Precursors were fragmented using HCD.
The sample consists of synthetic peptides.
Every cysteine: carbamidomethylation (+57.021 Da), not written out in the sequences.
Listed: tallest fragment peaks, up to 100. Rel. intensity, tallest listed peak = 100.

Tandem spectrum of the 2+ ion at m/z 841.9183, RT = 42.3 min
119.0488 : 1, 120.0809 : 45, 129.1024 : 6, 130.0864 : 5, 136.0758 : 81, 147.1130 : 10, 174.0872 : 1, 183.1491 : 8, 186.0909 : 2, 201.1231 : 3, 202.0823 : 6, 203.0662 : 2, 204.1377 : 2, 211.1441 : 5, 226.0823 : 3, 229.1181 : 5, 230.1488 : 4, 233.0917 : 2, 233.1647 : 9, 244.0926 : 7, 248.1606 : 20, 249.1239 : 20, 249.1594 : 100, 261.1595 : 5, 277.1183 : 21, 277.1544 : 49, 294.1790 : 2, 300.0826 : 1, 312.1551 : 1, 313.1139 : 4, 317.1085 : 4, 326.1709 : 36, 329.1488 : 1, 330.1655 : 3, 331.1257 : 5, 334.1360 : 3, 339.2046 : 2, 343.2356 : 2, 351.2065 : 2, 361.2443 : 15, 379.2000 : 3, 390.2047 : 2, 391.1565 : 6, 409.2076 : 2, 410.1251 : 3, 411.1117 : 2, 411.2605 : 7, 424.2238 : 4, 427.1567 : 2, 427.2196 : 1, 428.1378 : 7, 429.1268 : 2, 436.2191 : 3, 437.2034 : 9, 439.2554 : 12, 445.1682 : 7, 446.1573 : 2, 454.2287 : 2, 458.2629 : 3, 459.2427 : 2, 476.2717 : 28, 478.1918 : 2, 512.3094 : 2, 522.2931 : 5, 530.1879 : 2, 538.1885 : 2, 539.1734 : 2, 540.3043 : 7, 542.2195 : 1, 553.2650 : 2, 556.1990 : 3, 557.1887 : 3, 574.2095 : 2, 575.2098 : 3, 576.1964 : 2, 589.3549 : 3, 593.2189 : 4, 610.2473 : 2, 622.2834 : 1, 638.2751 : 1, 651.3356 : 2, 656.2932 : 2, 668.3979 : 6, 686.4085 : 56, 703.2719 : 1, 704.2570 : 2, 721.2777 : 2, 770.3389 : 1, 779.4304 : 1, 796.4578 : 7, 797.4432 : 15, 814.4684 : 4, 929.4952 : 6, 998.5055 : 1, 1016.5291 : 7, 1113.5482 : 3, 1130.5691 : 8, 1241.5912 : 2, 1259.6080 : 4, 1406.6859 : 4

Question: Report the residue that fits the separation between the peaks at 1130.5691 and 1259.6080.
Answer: The peaks are 129.0389 apart, matching glutamate (E) with residue mass 129.0426.

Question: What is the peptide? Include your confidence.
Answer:
- YLFENSDQPIDLTK 0.99

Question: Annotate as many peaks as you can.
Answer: {"120.0809": "immonium F", "129.1024": "y1-18", "130.0864": "y1-17", "136.0758": "immonium Y", "147.1130": "y1", "174.0872": "int(NS-28)", "183.1491": "int(PI-28)", "201.1231": "int(ID-28)", "202.0823": "int(NS)", "203.0662": "int(SD)", "211.1441": "int(PI)", "226.0823": "int(EN-18)", "229.1181": "int(ID)", "230.1488": "y2-18", "233.1647": "int(LF-28)", "244.0926": "int(EN)", "248.1606": "y2", "249.1239": "int(FE-28)", "249.1594": "a2", "261.1595": "int(LF)", "277.1183": "int(FE)", "277.1544": "b2", "312.1551": "int(DLT-18)", "313.1139": "int(ENS-18)", "317.1085": "int(NSD)", "326.1709": "int(PID)", "330.1655": "int(DLT)", "331.1257": "int(ENS)", "339.2046": "int(QPI)", "343.2356": "y3-18", "361.2443": "y3", "390.2047": "int(LFE)", "424.2238": "b3", "439.2554": "int(PIDL)", "445.1682": "int(NSDQ)", "454.2287": "int(DQPI)", "458.2629": "y4-18", "459.2427": "y4-17", "476.2717": "y4", "478.1918": "int(FENS)", "540.3043": "int(PIDLT)", "553.2650": "b4", "589.3549": "y5", "668.3979": "y6-18", "686.4085": "y6", "796.4578": "y7-18", "797.4432": "y7-17", "814.4684": "y7", "929.4952": "y8", "1016.5291": "y9", "1113.5482": "y10-17", "1130.5691": "y10", "1241.5912": "y11-18", "1259.6080": "y11", "1406.6859": "y12"}

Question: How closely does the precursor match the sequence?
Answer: The calculated m/z equals 841.9172; accordingly, the error equals +1.3 ppm.

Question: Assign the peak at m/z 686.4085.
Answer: mz=686.4085; ion=y6; description=the last 6 residues (PIDLTK), charge 1+

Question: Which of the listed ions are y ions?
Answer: y1, y2, y3, y4, y5, y6, y7, y8, y9, y10, y11 and y12.

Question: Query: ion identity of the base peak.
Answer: Peak m/z 249.1594 -> a2: the first 2 residues (YL), charge 1+, minus CO.